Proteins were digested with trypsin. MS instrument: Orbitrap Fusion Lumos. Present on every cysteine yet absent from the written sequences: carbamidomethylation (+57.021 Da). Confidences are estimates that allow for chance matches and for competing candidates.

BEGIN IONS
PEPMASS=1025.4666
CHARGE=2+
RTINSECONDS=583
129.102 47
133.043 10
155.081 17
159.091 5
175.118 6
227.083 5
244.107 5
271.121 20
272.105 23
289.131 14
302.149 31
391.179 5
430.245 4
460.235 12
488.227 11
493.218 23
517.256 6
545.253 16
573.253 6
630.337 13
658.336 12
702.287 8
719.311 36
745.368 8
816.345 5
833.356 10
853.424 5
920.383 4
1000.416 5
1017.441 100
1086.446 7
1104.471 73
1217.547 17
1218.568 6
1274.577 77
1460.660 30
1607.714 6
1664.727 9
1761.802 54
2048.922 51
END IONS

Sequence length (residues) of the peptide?
18 residues.

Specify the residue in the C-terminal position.
Arginine, R.

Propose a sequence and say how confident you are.
CKPGFWGLSPSNPEGCTR
Probability correct: 98%

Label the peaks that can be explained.
133.043 [a1], 155.081 [internal PG], 159.091 [immonium W], 175.118 [y1], 244.107 [internal WG], 271.121 [b2-H2O], 272.105 [b2-NH3], 289.131 [b2], 302.149 [internal PGF], 430.245 [internal KPGF], 488.227 [internal PGFW], 493.218 [y4], 517.256 [b9++], 545.253 [internal PGFWG], 573.253 [b5-NH3], 658.336 [internal PGFWGL], 702.287 [y6-NH3], 719.311 [y6], 816.345 [b7-NH3], 833.356 [y7], 920.383 [y8], 1000.416 [y9-NH3], 1017.441 [y9], 1086.446 [y10-H2O], 1104.471 [y10], 1217.547 [y11], 1274.577 [y12], 1460.660 [y13], 1607.714 [y14], 1664.727 [y15], 1761.802 [y16]

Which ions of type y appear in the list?
y1, y4, y6, y7, y8, y9, y10, y11, y12, y13, y14, y15 and y16.

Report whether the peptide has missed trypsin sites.
There are none.